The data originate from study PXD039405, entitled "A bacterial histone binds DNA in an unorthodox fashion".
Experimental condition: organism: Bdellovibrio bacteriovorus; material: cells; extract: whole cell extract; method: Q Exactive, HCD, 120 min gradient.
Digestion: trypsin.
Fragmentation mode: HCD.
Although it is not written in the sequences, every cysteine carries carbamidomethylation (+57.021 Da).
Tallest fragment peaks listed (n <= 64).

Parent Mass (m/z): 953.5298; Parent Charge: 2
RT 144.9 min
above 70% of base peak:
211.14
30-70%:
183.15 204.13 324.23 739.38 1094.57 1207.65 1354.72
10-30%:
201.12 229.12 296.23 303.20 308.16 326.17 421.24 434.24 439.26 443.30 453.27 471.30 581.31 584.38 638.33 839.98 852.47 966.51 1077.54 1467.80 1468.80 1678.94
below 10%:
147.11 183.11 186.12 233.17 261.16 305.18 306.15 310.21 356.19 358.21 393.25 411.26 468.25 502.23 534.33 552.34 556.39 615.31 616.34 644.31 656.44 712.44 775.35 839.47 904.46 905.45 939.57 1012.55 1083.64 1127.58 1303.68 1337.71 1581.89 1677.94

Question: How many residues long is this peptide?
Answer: It has 17 residues.

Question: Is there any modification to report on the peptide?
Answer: None to report.

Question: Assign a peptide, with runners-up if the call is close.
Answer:
  EVPLIFLQNITGFMVGK [99%]

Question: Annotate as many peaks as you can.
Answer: 147.11 is y1, 183.15 is PL-CO internal, 186.12 is y2-H2O, 201.12 is a2, 204.13 is y2, 211.14 is PL internal, 229.12 is b2, 233.17 is IF-CO internal, 261.16 is IF internal, 303.20 is y3, 306.15 is TGF internal, 308.16 is b3-H2O, 310.21 is VPL internal, 324.23 is PLI internal, 326.17 is b3, 356.19 is LQN internal, 411.26 is a4, 421.24 is b4-H2O, 434.24 is y4, 439.26 is b4, 471.30 is PLIF internal, 534.33 is b5-H2O, 552.34 is b5, 581.31 is y5, 584.38 is PLIFL internal, 638.33 is y6, 712.44 is PLIFLQ internal, 739.38 is y7, 852.47 is y8, 966.51 is y9, 1077.54 is y10-NH3, 1094.57 is y10, 1207.65 is y11, 1354.72 is y12, 1467.80 is y13, 1468.80 is y13 M+1, 1677.94 is y15, 1678.94 is y15 M+1

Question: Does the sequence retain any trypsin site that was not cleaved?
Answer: Count: 0.